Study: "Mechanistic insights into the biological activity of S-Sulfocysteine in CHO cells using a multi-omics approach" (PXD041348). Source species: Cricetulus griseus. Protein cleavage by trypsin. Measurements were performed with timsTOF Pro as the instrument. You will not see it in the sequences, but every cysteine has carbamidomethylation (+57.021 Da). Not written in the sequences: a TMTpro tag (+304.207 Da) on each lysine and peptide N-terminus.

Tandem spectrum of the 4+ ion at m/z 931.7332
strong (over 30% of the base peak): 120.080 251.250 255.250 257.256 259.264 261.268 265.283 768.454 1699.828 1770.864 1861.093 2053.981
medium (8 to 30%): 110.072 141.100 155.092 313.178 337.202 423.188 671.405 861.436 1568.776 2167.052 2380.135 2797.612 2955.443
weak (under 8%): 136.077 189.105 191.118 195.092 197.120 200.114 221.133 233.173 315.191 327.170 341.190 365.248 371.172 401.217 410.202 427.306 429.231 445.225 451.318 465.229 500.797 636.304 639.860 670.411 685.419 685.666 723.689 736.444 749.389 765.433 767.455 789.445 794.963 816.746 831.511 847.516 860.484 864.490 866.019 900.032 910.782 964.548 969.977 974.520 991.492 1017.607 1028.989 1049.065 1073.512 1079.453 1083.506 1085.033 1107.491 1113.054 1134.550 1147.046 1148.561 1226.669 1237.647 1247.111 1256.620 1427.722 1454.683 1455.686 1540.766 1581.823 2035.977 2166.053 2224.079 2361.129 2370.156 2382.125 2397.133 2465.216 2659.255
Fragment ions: 451.32 y_1 +K, 671.41 y_3 +GY, 768.45 y_4 +P, 861.44 b_6, 974.52 b_7 +L, 1134.55 b_8 +C, 1455.69 b_11 +PSH, 1568.78 b_12 +L, 1699.83 b_13 +M, 1770.86 b_14 +A, 969.98 b_16^2 +PA, 2053.98 b_17 +D, 2167.05 b_18 +L, 2224.08 b_19 +G, 2035.98 b_17-18, 1147.05 b_20-18^2, 2380.14 b_21-18, 1247.11 b_22-18^2, 371.17 internal LCP, 110.07 Imm-H, 120.08 Imm-F, 136.08 Imm-Y
Putative IDs:
  QQGAGDLCPSHLMAPADLGSSLFANIPGYK (0.90)
Molecular formula: C152[13C]14H261N39[15N]4O49S2; Theoretical neutral mass: 3722.9046 Da; Precursor mass error: -0.2 ppm; Explained intensity: 37%; Bond coverage: 14 of 29; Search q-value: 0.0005; Residues the ladder does not order: Q1-D6, P9-H11, P15-A16, S20-I26, G28-Y29